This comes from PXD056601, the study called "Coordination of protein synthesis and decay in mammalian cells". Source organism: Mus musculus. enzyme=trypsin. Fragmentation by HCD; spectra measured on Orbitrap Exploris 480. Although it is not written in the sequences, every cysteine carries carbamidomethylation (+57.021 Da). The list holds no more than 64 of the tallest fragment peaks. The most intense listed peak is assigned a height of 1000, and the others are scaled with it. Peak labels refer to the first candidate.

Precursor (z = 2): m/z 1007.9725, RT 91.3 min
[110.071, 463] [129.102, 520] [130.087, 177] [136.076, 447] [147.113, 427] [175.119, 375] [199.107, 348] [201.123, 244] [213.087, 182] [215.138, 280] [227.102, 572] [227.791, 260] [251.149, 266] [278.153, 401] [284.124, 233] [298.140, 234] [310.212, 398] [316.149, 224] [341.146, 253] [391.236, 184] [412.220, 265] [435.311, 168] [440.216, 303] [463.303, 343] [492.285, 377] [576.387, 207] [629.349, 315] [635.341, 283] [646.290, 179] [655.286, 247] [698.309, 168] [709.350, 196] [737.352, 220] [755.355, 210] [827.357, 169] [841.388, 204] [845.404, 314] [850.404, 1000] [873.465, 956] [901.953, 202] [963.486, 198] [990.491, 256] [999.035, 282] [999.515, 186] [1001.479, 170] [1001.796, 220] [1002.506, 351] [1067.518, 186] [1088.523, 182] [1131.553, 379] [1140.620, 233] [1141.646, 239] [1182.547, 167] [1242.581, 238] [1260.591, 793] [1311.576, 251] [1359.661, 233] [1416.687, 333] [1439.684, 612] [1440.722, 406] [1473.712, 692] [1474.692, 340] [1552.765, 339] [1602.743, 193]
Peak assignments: 110.071: imm(H) | 129.102: y1-H2O+ | 130.087: y1-NH3+ | 147.113: y1+ | 199.107: internal PE-CO | 201.123: b2+ | 213.087: internal DP | 215.138: internal TI | 227.102: internal PE | 278.153: y2+ | 284.124: internal PEG | 298.140: b3-H2O+ | 316.149: b3+ | 341.146: internal PEGG | 391.236: y3+ | 440.216: internal PEGGV | 492.285: y4+ | 629.349: y5+ | 737.352: y13++ | 755.355: b8+ | 841.388: y15-H2O++ | 850.404: y15++ | 873.465: y7+ | 1002.506: y8+ | 1131.553: y9+ | 1242.581: y10-H2O+ | 1260.591: y10+ | 1359.661: y11+ | 1416.687: y12+ | 1473.712: y13+ | 1602.743: y14+
Proposed sequence: LSDPEGGVEEEPFHTIMK, 0.99
Intensity explained: 57%
Bonds covered: 15 of 17
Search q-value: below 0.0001
Order taken from the database: L1-S2, P12-F13